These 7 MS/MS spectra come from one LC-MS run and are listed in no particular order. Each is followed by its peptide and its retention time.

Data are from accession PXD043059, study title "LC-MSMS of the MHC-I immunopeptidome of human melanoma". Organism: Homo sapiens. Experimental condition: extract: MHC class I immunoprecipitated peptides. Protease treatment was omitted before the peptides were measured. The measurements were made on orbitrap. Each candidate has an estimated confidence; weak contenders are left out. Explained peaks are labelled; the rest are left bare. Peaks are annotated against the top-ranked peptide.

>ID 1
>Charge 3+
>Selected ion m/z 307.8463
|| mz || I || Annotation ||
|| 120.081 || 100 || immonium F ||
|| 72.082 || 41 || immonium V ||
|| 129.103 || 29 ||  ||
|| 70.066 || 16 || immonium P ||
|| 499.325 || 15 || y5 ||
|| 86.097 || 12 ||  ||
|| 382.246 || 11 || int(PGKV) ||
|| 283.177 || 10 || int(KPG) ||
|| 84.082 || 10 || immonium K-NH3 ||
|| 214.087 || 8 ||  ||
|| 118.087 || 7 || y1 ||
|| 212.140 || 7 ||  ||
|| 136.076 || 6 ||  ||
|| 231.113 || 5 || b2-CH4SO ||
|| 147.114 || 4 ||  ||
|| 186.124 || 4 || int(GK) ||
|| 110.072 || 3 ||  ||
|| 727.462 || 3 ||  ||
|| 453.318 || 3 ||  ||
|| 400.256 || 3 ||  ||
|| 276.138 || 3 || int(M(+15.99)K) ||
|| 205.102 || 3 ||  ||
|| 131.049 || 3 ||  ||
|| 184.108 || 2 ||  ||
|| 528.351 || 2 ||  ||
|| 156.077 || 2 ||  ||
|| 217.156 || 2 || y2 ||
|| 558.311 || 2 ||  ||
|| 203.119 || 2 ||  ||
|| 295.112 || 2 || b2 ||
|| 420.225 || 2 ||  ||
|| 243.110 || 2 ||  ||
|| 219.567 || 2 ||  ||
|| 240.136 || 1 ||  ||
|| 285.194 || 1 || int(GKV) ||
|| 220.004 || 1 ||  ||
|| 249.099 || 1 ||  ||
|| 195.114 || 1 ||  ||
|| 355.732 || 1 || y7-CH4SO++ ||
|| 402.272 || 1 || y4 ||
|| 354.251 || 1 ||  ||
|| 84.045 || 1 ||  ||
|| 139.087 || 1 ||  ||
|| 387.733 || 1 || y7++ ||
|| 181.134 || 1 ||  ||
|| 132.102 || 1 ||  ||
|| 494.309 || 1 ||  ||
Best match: FM(+15.99)KPGKVV, 0.99
tR = 35.0 min

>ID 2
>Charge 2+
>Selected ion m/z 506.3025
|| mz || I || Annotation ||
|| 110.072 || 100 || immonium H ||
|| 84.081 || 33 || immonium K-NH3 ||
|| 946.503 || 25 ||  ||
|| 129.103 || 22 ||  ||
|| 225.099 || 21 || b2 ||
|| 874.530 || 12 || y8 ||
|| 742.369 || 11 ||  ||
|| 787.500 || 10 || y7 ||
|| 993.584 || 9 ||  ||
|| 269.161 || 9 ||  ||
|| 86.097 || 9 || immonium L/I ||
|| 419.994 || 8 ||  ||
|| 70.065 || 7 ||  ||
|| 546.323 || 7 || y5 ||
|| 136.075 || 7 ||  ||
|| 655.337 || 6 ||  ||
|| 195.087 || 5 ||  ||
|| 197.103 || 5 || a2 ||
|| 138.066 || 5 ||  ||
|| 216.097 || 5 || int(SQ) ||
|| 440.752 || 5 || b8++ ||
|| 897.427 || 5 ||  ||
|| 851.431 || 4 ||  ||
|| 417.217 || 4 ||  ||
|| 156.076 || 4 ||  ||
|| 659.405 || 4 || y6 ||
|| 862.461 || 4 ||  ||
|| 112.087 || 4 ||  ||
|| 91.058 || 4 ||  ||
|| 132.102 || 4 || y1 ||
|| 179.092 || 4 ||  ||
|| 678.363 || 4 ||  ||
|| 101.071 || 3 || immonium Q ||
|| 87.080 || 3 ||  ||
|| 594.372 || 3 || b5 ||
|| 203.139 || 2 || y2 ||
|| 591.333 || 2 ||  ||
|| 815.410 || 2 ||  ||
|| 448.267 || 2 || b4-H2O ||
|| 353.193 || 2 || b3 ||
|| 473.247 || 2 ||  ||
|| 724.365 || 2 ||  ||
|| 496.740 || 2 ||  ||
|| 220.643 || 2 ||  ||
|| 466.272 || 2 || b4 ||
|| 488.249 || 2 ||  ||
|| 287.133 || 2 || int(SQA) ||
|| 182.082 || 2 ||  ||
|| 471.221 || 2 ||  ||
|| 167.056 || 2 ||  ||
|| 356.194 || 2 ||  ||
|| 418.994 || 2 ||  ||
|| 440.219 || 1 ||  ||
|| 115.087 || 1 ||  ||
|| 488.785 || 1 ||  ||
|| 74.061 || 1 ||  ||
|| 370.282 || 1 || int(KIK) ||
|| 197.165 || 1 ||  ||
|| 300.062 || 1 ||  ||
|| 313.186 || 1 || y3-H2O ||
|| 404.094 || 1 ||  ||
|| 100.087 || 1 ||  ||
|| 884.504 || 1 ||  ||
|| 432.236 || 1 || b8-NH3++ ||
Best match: HSKIKSQAL, 0.99
tR = 17.8 min

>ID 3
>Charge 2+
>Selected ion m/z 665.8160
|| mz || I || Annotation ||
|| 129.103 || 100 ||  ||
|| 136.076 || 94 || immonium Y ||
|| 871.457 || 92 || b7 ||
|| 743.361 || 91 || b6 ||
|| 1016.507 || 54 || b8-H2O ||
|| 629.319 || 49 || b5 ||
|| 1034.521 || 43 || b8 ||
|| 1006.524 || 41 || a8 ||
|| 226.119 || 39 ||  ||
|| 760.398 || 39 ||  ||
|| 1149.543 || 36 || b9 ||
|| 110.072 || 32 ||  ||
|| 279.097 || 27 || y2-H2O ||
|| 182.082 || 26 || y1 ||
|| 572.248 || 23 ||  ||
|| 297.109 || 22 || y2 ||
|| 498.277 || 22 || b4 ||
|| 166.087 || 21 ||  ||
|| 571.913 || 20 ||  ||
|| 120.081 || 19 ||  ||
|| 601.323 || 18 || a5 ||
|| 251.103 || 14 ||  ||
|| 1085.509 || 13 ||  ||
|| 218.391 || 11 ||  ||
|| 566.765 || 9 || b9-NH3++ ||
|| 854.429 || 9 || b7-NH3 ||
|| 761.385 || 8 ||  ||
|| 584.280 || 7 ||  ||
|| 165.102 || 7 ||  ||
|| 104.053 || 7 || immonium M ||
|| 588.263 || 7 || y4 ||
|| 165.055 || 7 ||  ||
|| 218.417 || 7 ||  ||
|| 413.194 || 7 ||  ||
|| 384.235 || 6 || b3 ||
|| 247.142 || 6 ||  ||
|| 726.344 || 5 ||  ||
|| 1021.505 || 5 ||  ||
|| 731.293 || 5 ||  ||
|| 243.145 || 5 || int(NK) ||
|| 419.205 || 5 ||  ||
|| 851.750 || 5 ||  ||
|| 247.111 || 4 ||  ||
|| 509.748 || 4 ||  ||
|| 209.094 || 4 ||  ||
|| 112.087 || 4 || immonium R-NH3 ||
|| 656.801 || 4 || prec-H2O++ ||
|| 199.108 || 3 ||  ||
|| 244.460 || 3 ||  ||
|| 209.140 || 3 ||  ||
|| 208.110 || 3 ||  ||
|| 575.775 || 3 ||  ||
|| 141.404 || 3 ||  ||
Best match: RLNNMNKYDY, 0.99
tR = 39.4 min

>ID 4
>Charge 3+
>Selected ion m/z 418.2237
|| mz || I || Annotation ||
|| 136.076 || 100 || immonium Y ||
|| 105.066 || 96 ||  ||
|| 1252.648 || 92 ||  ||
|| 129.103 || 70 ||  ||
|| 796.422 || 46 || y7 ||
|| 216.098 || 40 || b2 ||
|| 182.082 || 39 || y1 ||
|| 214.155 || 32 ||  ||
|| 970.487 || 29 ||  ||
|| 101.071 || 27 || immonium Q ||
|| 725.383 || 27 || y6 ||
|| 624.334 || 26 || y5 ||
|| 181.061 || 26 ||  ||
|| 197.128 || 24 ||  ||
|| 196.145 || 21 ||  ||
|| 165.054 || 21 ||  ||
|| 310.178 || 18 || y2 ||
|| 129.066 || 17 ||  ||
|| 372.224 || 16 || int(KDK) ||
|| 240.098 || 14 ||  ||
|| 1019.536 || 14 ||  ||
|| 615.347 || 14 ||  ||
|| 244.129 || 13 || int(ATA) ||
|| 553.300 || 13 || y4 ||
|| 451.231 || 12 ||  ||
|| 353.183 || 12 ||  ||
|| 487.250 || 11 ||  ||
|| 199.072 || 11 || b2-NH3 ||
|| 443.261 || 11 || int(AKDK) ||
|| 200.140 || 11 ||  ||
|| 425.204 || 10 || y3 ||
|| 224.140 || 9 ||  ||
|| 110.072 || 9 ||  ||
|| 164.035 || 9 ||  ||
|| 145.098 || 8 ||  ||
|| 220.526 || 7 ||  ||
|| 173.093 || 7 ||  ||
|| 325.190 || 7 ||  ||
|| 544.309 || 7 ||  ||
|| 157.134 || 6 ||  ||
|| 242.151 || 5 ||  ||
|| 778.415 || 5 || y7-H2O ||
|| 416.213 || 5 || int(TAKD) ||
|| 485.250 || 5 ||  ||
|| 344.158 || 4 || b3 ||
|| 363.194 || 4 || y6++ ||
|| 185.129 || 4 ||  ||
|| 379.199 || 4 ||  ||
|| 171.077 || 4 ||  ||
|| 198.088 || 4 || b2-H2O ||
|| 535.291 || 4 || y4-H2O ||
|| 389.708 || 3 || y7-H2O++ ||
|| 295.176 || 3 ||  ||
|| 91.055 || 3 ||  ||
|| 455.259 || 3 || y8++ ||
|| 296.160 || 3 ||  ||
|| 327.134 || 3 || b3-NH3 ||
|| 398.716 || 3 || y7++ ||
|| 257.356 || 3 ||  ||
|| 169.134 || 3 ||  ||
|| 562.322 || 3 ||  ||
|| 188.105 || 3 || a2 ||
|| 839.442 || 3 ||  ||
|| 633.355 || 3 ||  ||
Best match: SQQIATAKDKY, 0.99
tR = 29.1 min

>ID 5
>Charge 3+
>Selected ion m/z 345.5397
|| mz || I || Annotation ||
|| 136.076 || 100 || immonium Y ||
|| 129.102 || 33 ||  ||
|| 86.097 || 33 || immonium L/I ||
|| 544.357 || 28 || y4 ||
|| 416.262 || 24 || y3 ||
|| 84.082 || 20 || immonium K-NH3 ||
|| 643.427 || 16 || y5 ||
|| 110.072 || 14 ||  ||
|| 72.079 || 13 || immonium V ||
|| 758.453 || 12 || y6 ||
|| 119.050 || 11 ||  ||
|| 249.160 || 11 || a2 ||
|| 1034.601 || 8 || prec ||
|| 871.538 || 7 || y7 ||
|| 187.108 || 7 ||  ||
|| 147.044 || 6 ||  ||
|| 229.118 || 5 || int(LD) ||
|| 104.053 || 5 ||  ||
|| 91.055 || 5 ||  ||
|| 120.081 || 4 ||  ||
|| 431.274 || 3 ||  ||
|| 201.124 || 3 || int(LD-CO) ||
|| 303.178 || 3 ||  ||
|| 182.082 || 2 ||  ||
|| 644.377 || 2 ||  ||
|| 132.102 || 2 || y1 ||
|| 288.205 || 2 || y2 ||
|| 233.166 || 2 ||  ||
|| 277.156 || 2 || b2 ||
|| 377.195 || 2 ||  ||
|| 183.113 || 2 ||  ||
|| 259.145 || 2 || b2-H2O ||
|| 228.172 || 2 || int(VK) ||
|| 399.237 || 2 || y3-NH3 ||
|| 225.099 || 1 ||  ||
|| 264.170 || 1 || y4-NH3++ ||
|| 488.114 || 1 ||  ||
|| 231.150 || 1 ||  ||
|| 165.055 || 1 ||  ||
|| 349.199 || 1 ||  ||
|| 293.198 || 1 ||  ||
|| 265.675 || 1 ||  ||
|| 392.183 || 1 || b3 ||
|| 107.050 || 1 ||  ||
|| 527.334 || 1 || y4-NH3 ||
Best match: YLDVKQRL, 0.99
tR = 49.7 min

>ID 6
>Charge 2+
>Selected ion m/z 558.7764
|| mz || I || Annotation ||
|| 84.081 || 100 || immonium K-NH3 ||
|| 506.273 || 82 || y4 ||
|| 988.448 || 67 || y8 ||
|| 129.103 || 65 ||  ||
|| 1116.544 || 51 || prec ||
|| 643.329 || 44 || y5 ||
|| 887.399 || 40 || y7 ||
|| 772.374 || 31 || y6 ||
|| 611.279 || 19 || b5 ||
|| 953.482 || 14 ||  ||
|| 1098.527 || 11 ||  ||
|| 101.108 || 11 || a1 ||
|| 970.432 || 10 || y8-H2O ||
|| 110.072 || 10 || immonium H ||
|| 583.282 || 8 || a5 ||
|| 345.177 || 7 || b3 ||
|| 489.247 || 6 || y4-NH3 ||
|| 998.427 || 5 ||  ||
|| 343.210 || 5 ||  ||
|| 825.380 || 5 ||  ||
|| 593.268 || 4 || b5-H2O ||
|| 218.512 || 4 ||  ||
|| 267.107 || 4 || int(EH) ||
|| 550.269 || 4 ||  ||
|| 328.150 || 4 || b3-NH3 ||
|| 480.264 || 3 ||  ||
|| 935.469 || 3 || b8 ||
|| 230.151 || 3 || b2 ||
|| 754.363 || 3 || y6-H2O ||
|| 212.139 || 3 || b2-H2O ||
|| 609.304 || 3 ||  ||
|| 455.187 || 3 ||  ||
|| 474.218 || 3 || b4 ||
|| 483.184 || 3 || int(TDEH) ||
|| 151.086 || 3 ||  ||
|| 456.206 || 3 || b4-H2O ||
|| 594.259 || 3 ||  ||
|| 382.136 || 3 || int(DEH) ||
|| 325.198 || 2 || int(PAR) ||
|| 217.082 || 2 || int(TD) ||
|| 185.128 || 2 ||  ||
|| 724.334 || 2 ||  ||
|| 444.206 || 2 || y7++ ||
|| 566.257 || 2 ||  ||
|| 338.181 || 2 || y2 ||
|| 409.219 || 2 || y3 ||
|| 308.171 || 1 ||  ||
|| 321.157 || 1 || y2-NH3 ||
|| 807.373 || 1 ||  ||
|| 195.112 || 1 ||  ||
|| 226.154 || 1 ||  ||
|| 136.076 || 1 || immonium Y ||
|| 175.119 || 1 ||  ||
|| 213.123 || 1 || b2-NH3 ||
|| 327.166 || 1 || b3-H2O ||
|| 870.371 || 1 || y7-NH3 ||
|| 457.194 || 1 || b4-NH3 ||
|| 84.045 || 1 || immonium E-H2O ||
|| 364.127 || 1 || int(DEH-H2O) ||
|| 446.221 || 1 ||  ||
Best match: KTDEHPARY, 0.99
tR = 15.6 min

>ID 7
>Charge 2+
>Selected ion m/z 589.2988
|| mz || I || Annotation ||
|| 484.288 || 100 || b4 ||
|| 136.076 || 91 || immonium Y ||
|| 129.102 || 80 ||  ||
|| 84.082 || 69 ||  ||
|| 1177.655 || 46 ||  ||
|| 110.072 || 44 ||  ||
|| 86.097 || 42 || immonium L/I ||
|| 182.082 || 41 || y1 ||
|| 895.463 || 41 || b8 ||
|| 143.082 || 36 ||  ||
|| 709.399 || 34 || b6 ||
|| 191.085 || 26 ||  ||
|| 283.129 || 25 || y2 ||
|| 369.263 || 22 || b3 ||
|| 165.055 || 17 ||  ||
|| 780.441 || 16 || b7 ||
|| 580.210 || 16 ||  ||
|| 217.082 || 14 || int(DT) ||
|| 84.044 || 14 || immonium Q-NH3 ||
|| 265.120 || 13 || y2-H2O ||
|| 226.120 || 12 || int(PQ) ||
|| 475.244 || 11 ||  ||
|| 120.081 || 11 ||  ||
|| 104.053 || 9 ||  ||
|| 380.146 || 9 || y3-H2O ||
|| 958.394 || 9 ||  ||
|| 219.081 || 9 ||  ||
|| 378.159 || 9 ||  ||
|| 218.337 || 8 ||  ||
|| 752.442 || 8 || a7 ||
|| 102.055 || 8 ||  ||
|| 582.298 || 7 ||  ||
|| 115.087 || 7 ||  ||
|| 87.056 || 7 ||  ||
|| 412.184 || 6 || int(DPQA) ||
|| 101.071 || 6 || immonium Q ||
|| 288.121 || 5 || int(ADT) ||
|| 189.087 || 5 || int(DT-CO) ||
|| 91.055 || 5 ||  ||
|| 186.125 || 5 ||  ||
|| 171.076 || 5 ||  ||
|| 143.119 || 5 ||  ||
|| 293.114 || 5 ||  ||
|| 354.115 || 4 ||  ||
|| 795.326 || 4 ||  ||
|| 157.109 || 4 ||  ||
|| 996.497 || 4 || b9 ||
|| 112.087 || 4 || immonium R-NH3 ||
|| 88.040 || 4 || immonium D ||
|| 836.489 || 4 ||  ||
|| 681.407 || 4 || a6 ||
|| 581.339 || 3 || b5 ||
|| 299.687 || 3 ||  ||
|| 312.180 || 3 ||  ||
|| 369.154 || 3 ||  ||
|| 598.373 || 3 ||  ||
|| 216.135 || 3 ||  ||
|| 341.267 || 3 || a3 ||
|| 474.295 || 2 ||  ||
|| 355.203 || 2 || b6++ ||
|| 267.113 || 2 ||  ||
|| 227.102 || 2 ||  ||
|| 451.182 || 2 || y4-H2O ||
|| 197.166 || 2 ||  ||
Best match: RVIDPQADTY, 0.99
tR = 47.2 min